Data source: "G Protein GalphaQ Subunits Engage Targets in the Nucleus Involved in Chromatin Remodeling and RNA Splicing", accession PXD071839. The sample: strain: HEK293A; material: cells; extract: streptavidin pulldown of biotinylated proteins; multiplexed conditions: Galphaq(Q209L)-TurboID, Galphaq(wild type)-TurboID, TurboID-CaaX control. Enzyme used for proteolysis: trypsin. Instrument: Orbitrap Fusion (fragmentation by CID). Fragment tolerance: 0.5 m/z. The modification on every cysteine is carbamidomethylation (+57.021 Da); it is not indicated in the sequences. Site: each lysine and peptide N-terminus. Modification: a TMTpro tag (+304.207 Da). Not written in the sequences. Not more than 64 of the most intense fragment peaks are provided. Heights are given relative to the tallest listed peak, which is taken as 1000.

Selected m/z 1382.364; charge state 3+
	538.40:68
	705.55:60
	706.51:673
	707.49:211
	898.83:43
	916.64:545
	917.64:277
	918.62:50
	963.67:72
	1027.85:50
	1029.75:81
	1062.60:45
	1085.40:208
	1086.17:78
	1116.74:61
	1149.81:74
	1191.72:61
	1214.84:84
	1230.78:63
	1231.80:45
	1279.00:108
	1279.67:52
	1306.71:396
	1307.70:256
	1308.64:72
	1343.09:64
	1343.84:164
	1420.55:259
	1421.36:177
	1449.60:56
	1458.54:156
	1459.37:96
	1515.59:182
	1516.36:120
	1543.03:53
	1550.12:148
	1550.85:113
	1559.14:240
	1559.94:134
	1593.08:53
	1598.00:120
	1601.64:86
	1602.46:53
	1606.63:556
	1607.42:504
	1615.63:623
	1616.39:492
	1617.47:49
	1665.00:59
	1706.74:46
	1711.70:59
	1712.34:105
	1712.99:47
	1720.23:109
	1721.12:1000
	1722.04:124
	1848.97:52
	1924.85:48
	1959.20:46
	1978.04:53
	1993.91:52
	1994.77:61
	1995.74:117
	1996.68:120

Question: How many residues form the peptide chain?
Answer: Residue count: 29.

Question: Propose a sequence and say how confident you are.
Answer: AEVTEEVEDGKEEDEEEETENSLPIPASK, high

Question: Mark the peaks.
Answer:
m/z 538.40: y2
m/z 705.55: b4
m/z 706.51: y4
m/z 707.49: y4 13C
m/z 916.64: y6
m/z 917.64: y6 13C
m/z 963.67: b6
m/z 1027.85: b13 2+
m/z 1029.75: y7
m/z 1062.60: b7
m/z 1085.40: b14 2+
m/z 1116.74: y8
m/z 1149.81: b15 2+
m/z 1191.72: b8
m/z 1230.78: y9
m/z 1231.80: y9 13C
m/z 1279.00: b17 2+
m/z 1306.71: b9
m/z 1307.70: b9 13C
m/z 1343.09: b18 2+
m/z 1420.55: y20 2+
m/z 1458.54: b20 2+
m/z 1515.59: b21 2+
m/z 1550.12: b22-H2O 2+ or b22-NH3 2+
m/z 1559.14: b22 2+
m/z 1606.63: b23-H2O 2+
m/z 1615.63: b23 2+
m/z 1720.23: b25 2+
m/z 1721.12: y25 2+

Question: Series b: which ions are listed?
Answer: b4, b6, b7, b8, b9, b13, b14, b15, b17, b18, b20, b21, b22, b23 and b25.

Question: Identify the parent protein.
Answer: STE20-like serine/threonine-protein kinase (SLK, Q9H2G2), residues 309 to 337.